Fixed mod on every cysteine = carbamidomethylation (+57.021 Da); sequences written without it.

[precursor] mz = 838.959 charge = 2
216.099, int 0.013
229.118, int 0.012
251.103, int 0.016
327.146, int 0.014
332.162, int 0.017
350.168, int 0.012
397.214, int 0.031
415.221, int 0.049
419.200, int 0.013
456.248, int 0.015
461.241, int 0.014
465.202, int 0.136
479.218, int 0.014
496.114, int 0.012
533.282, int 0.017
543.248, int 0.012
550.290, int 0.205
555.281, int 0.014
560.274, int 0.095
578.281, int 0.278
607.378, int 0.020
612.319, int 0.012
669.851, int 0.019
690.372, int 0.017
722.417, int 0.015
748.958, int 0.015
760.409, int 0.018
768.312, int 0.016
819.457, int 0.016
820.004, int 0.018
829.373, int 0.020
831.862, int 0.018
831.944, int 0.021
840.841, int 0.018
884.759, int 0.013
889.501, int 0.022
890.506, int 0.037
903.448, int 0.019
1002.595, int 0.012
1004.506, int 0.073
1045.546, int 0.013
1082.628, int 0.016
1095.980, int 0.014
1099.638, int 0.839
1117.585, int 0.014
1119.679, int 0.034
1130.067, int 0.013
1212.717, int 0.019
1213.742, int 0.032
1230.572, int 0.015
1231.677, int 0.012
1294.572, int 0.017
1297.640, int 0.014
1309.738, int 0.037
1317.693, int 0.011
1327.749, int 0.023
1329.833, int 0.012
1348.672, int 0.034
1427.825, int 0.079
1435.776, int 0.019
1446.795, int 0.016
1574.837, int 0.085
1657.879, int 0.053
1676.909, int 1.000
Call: YSVDIPLDK(hib)TVVNK (0.80); else YSVDIPLDKTVVNK(hib) (0.10)
The peaks do not settle the modification site.
What each peak is for the first candidate: y7 889.501, y8 1002.595, y9 1099.638, y10 1212.717, y11 1327.749, b2 251.103, b3 350.168, b4 465.202, b5 578.281, b8 903.448, b9 1117.585, b11 1317.693, y9-NH3 1082.628, y11-H2O 1309.738, b3-H2O 332.162, b5-H2O 560.274, b9-H2O 2+ 550.290, prec 1676.909, int. DI 229.118, int. SVDI 415.221

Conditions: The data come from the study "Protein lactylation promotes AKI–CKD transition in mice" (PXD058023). Sample organism: Mus musculus. Conditions of this sample: material: kidney. Proteins were cut into peptides with trypsin. Run on timsTOF Pro. Fragment m/z values are singly charged equivalents where a charge could be assigned, and as recorded otherwise.